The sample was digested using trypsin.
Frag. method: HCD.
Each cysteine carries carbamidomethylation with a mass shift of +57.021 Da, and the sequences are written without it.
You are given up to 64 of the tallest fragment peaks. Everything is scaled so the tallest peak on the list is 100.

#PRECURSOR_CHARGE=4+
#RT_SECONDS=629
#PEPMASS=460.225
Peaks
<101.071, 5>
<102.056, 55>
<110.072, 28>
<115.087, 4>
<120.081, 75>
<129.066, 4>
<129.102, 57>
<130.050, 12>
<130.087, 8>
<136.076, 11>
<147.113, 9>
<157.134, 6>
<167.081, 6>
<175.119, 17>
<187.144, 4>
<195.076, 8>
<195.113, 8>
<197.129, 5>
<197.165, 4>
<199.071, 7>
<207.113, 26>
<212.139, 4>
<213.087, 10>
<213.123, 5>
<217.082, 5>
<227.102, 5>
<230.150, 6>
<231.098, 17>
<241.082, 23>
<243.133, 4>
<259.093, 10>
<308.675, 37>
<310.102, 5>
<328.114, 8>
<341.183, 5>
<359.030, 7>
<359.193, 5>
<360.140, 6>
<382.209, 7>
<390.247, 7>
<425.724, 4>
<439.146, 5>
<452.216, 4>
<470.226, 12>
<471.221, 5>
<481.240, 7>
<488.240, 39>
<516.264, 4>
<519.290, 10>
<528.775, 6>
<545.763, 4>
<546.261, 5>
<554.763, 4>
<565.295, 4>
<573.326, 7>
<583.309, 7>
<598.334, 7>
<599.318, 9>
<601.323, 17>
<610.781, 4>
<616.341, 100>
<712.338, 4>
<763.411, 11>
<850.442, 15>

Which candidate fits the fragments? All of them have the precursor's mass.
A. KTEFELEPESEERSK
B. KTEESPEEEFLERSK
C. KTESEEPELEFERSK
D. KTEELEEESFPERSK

Choice D (KTEELEEESFPERSK). b and y ions matched to peaks: 7 for A, 6 for B, 5 for C and 14 for D.

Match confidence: 99%
Marked peaks: 102.06: Imm-E, 120.08: Imm-F, 129.10: y1-H2O, 130.09: y1-NH3, 147.11: y1, 199.07: internal ES-H2O, 212.14: b2-H2O, 213.09: internal TE-H2O, 213.12: b2-NH3, 217.08: internal ES, 227.10: internal PE, 230.15: b2, 231.10: internal TE, 241.08: internal EE-H2O, 243.13: internal EL, 259.09: internal EE, 308.68: y5++, 341.18: b3-H2O, 359.19: b3, 360.14: internal TEE, 382.21: y6++, 390.25: y3, 425.72: y7++, 470.23: b4-H2O, 481.24: y8-H2O++, 488.24: b4, 519.29: y4, 545.76: y9-H2O++, 546.26: y9-H2O++ isotope, 554.76: y9++, 573.33: a5, 583.31: b5-H2O, 598.33: y5-H2O, 599.32: y5-NH3, 601.32: b5, 610.78: y10-NH3++, 616.34: y5, 763.41: y6, 850.44: y7